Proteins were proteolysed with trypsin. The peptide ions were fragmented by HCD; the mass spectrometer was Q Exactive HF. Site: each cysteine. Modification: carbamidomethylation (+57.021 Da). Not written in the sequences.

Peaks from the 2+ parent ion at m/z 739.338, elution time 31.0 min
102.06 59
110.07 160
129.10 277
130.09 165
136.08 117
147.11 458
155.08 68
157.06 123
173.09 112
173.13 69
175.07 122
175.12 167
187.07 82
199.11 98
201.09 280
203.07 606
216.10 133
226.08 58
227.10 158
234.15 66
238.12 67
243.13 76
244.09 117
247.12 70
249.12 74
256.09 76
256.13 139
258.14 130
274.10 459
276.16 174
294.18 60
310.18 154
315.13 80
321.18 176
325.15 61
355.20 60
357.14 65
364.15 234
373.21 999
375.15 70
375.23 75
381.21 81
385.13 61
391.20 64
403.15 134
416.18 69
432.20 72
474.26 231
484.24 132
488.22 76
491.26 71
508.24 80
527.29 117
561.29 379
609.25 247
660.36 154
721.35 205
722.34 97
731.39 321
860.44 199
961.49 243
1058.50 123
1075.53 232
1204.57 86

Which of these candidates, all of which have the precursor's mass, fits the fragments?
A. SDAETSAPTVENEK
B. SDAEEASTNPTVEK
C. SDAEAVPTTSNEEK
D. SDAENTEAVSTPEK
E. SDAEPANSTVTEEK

Choose D, SDAENTEAVSTPEK. The counts of b and y ions that match are 7 for A, 8 for B, 7 for C, 14 for D and 7 for E.

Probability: 99%
What each peak is: 373.21: y3, 203.07: b2, 274.10: b3, 147.11: y1, 561.29: y5, 731.39: y7, 201.09: int(AE), 129.10: y1-H2O, 961.49: y9, 1075.53: y10, 474.26: y4, 860.44: y8, 276.16: y2, 130.09: y1-NH3, 227.10: int(PE), 660.36: y6, 403.15: b4, 216.10: int(NT), 258.14: y2-H2O, 1058.50: y10-NH3, 175.07: a2, 244.09: int(EN), 173.09: int(AE-CO), 199.11: int(TP), 1204.57: y11, 187.07: int(DA), 315.13: int(AEN), 256.09: b3-H2O, 375.15: a4, 416.18: int(AENT), 385.13: b4-H2O, 355.20: y3-H2O, 102.06: E immonium, 226.08: int(EN-H2O)